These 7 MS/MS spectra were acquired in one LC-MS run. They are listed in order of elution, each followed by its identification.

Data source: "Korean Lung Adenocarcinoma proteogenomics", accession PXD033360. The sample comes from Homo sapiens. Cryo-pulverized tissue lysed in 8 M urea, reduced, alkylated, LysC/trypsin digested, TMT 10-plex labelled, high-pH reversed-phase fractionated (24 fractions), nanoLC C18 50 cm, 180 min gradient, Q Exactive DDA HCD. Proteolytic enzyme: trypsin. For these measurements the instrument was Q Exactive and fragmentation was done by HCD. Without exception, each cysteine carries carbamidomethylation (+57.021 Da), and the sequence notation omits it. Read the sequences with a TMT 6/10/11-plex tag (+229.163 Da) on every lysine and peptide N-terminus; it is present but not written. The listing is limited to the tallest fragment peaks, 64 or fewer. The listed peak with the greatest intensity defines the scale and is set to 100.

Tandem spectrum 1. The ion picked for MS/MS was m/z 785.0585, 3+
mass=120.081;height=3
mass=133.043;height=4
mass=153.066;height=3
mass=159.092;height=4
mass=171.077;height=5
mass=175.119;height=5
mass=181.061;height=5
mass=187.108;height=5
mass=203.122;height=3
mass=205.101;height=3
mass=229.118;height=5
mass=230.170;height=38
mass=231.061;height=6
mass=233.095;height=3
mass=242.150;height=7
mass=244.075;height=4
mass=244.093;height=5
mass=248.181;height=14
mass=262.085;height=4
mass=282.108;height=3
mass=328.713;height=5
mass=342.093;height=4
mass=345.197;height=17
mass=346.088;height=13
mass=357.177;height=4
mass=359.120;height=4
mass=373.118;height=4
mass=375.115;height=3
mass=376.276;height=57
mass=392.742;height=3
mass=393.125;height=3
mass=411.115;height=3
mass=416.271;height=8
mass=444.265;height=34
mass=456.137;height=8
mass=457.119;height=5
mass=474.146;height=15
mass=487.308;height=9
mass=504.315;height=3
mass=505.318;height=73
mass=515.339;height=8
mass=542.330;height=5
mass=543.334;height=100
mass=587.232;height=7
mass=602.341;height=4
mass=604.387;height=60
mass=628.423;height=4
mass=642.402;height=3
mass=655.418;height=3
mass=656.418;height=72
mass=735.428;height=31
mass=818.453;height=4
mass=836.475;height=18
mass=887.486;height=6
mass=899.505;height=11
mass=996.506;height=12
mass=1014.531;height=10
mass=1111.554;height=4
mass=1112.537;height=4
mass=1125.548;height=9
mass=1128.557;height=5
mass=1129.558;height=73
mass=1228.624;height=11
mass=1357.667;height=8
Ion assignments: b3 at 543.334; y2 at 505.318; b8 at 1129.558; b4 at 656.418; y3 at 604.387; y1 at 376.276; cleaved tag at 230.170; b2 at 444.265; y4 at 735.428; y5 at 836.475; b1 at 345.197; int(QDDD) at 474.146; int(DDD) at 346.088; y6 at 996.506; b9 at 1228.624; b6 at 899.505; b7 at 1014.531; y2-H2O at 487.308; y7 at 1125.548; b10 at 1357.667; a2 at 416.271; a3 at 515.339; int(IQ) at 242.150; int(DD) at 231.061; int(QD) at 244.093; int(VE) at 229.118; int(CT-H2O) at 244.075; Imm-C(cam) at 133.043; int(IQD) at 357.177; a4 at 628.423; b8-H2O at 1111.554; int(CT) at 262.085; int(QDD) at 359.120; b8-NH3 at 1112.537; int(CTM) at 393.125; int(CTM-H2O) at 375.115; int(TM-CO) at 205.101; int(TM) at 233.095
Peptide call: DVVIQDDDVECTMVEK, 0.99

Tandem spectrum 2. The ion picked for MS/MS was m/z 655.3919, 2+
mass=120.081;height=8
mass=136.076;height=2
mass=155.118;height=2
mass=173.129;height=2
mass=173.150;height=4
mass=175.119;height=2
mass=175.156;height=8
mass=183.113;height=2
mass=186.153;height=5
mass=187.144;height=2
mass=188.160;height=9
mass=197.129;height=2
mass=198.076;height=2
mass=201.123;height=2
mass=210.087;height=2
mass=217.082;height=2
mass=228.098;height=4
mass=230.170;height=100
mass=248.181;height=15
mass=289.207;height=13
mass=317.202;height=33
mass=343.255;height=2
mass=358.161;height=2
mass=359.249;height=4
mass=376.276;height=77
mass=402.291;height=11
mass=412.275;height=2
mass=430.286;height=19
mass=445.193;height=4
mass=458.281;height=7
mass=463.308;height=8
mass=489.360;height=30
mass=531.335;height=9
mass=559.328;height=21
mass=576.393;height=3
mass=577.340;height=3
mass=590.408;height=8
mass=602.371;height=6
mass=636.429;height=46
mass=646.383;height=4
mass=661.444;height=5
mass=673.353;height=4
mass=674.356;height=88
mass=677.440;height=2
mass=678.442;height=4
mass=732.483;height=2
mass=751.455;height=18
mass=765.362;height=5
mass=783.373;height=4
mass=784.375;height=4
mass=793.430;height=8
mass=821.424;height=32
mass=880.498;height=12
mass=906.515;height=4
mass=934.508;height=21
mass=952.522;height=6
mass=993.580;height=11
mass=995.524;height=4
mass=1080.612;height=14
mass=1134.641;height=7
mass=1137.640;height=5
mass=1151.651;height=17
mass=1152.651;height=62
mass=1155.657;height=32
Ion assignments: cleaved tag at 230.170; b4 at 674.356; y1 at 376.276; y3 at 636.429; b1 at 317.202; b5 at 821.424; y2 at 489.360; b3 at 559.328; b6 at 934.508; b2 at 430.286; y4 at 751.455; a1 at 289.207; y5 at 880.498; a2 at 402.291; y6 at 993.580; a3 at 531.335; a5 at 793.430; Imm-F at 120.081; a6 at 906.515; precursor-H2O 2+ at 646.383; y1-NH3 at 359.249; int(LED) at 358.161; b2-H2O at 412.275
Peptide call: SLEDFLK, 0.99

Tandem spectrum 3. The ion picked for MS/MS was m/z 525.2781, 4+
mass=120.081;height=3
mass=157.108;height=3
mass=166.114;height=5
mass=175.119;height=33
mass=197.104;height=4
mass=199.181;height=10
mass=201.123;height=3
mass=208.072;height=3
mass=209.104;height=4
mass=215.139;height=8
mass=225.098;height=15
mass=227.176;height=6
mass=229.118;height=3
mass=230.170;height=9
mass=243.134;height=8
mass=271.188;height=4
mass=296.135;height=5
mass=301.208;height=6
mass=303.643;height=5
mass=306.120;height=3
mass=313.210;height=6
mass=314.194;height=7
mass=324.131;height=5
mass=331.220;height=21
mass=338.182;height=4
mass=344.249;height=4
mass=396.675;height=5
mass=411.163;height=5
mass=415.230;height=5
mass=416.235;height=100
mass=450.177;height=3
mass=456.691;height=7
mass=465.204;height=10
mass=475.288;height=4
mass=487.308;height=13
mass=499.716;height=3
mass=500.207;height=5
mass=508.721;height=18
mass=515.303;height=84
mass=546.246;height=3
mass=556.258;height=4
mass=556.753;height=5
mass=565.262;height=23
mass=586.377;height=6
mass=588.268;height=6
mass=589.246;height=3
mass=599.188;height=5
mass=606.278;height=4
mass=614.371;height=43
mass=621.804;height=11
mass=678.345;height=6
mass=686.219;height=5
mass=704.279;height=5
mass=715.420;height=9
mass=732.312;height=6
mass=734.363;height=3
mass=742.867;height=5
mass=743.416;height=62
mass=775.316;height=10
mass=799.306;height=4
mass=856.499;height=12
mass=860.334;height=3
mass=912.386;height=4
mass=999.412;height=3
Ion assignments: b2 at 416.235; b3 at 515.303; b5 at 743.416; b4 at 614.371; y1 at 175.119; y9 2+ at 565.262; y2 at 331.220; y8 2+ at 508.721; int(SH) at 225.098; a3 at 487.308; b6 at 856.499; y10 2+ at 621.804; y7 2+ at 465.204; y6-NH3 at 775.316; int(LL-CO) at 199.181; cleaved tag at 230.170; a5 at 715.420; int(EL) at 243.134; int(EL-CO) at 215.139; y7-NH3 2+ at 456.691; y2-NH3 at 314.194; y2-H2O at 313.210; y11 2+ at 678.345; int(LL) at 227.176; a4 at 586.377; y4-H2O at 588.268; b1 at 301.208; y12 2+ at 742.867; y8-NH3 2+ at 500.207; y4 2+ at 303.643; y6 2+ at 396.675; int(SHA) at 296.135; int(HAD) at 324.131; int(SHAD) at 411.163; y9-NH3 2+ at 556.753; y2 2+ at 166.114; y5-NH3 at 704.279; y4 at 606.278; int(HA) at 209.104; int(LSH) at 338.182; y9-H2O 2+ at 556.258; int(SH-CO) at 197.104; y8-NH3 at 999.412; y8-H2O 2+ at 499.716; y4-NH3 at 589.246; y1-H2O at 157.108; int(VE) at 229.118; int(LS) at 201.123
Peptide call: ADVVELLLSHADCDRR, 0.99

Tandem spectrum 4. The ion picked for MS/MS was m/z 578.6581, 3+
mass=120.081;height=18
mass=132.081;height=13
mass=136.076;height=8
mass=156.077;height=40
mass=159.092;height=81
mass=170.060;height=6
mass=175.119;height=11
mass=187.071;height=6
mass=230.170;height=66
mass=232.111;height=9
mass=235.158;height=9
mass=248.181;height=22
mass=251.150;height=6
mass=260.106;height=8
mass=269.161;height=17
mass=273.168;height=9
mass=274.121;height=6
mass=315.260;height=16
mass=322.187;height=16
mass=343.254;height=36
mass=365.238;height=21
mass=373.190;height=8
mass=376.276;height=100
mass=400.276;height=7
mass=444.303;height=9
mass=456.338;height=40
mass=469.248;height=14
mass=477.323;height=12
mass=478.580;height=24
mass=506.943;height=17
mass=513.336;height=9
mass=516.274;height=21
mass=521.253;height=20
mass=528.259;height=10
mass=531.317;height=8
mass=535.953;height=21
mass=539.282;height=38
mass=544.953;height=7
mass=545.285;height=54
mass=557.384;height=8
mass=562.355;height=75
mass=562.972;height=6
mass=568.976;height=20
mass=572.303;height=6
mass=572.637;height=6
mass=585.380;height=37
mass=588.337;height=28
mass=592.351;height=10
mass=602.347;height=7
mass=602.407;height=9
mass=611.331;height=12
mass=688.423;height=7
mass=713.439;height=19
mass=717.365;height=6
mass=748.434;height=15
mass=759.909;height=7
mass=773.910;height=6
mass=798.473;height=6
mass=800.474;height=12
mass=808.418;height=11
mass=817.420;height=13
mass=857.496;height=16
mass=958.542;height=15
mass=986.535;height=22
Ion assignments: y1 at 376.276; Imm-W at 159.092; y2 at 562.355; cleaved tag at 230.170; b2 at 456.338; b3 at 585.380; b1 at 343.254; b7 at 986.535; b4 at 713.439; b6 at 857.496; a1 at 315.260; a7 at 958.542; y3 at 748.434; b5 at 800.474; y2-NH3 2+ at 273.168; a3 at 557.384
Peptide call: ILEQSGEWWK, 0.99

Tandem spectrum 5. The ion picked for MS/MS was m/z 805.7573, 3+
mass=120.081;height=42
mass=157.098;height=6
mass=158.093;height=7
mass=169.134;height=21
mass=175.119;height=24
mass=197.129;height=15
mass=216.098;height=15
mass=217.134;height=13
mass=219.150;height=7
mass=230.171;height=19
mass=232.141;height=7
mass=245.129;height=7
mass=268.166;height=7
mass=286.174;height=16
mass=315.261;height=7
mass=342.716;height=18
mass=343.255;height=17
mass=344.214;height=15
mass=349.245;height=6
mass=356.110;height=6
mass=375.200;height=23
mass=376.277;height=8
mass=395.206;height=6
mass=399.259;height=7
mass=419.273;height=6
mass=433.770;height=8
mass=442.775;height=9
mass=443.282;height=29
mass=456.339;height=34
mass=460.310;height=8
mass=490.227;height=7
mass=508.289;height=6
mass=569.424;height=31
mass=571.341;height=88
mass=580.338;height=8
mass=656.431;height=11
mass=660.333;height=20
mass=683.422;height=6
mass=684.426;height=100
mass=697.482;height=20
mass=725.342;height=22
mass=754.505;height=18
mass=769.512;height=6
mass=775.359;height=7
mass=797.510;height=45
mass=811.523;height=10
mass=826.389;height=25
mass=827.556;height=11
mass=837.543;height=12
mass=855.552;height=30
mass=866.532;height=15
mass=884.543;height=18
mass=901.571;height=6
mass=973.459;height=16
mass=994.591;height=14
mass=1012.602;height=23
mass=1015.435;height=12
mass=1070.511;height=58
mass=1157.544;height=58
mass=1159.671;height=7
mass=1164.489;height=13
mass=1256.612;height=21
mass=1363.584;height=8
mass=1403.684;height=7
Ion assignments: b4 at 684.426; b3 at 571.341; y9 at 1070.511; y10 at 1157.544; b5 at 797.510; Imm-F at 120.081; b2 at 443.282; y7 at 826.389; y1 at 175.119; b7 at 1012.602; y6 at 725.342; y11 at 1256.612; cleaved tag at 230.171; b6 at 884.543; y8 at 973.459; b1 at 344.214; b6-H2O at 866.532; int(SQ) at 216.098; b7-H2O at 994.591; int(PF-CO) at 217.134; a4 at 656.431; y2 at 232.141; int(PF) at 245.129; y12 at 1403.684; y1-NH3 at 158.093; b8 at 1159.671; y3 at 395.206; a5 at 769.512; y4 at 508.289
Peptide call: NVQLLSQFVSPFTGCIYGR, 0.99

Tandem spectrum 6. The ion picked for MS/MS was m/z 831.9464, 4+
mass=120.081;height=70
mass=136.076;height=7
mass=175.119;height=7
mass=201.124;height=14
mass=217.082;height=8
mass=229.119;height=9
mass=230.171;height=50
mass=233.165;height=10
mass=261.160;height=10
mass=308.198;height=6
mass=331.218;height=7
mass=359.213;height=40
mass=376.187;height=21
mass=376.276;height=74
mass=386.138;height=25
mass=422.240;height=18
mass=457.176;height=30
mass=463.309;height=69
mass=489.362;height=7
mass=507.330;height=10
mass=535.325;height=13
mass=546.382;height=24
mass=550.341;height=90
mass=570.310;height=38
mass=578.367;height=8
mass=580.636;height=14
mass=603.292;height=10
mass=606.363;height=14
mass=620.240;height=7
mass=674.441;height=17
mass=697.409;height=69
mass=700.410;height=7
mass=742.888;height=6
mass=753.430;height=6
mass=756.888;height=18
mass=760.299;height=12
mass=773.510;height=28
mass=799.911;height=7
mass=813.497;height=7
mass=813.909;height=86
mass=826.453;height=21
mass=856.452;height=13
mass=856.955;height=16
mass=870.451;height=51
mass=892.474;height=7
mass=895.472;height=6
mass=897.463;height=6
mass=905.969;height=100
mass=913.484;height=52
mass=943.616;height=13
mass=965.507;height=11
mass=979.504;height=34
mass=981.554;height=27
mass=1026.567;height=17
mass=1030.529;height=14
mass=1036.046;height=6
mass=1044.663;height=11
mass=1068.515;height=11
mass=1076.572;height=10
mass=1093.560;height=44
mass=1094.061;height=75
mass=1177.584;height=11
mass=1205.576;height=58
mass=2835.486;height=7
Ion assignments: b15 2+ at 905.969; y3 at 550.341; b13 2+ at 813.909; b18 2+ iso1 at 1094.061; y1 at 376.276; Imm-F at 120.081; y2 at 463.309; y4 at 697.409; b9 at 1205.576; y6 at 913.484; b14 2+ at 870.451; cleaved tag at 230.171; b18 2+ at 1093.560; b1 at 359.213; b3 at 570.310; b16 2+ at 979.504; y5 at 826.453; int(FLD) at 376.187; int(PPLN) at 422.240; b12 2+ at 756.888; y7 at 1026.567; int(LS) at 201.124; int(PPLNLA) at 606.363; int(PPLNL) at 535.325; b8 at 1068.515; a9 at 1177.584; int(FL) at 261.160; int(FL-CO) at 233.165; b9 2+ at 603.292; int(LD) at 229.119; int(ES) at 217.082; a1 at 331.218; b15-NH3 2+ at 897.463; b17 2+ at 1036.046; y6-H2O at 895.472; int(PPL) at 308.198
Peptide call: EPNPQGESHPPLNLAFLDILSEFSSK, 0.99

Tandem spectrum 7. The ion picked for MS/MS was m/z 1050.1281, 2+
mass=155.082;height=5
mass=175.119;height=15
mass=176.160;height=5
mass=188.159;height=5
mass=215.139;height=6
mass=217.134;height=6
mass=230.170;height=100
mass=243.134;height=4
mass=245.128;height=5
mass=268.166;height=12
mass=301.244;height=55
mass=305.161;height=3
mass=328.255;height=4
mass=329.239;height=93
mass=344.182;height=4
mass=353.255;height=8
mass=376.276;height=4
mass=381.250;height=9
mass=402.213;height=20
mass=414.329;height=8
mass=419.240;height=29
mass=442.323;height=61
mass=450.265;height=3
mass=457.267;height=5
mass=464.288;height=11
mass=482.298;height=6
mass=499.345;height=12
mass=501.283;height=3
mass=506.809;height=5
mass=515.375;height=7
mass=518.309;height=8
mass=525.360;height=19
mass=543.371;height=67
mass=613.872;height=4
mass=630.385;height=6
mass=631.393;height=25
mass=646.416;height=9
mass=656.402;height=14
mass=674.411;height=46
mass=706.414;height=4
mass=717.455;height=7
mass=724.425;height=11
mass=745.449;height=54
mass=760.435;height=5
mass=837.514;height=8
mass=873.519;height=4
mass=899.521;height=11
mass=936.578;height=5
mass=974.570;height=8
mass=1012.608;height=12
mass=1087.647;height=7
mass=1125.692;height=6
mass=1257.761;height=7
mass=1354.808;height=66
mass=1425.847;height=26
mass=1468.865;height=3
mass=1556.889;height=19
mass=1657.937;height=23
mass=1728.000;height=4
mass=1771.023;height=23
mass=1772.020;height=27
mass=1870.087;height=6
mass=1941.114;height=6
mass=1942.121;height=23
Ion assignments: cleaved tag at 230.170; b1 at 329.239; b3 at 543.371; y12 at 1354.808; b2 at 442.323; a1 at 301.244; b5 at 745.449; b4 at 674.411; y3 at 419.240; y16 iso1 at 1772.020; y13 at 1425.847; y5 at 631.393; y15 at 1657.937; y16 at 1771.023; y3-NH3 at 402.213; b3-H2O at 525.360; y14 at 1556.889; y1 at 175.119; b4-H2O at 656.402; b8 at 1012.608; int(PGL) at 268.166; b7 at 899.521; a4 at 646.416; int(PGLI) at 381.250; a2 at 414.329; y4 at 518.309; y8 at 974.570; a3 at 515.375; a5 at 717.455; y11 at 1257.761; y9 at 1087.647; int(PF-CO) at 217.134; int(PGLIT) at 482.298; int(LT) at 215.139; b9 at 1125.692; y6 at 760.435; int(PG) at 155.082; int(ITLE) at 457.267; int(PF) at 245.128; int(TLE) at 344.182; y7 at 873.519; int(LE) at 243.134; b12 at 1468.865; y2-NH3 at 305.161; y4-NH3 at 501.283
Peptide call: VLTMAPGLITLEIVPFR, 0.99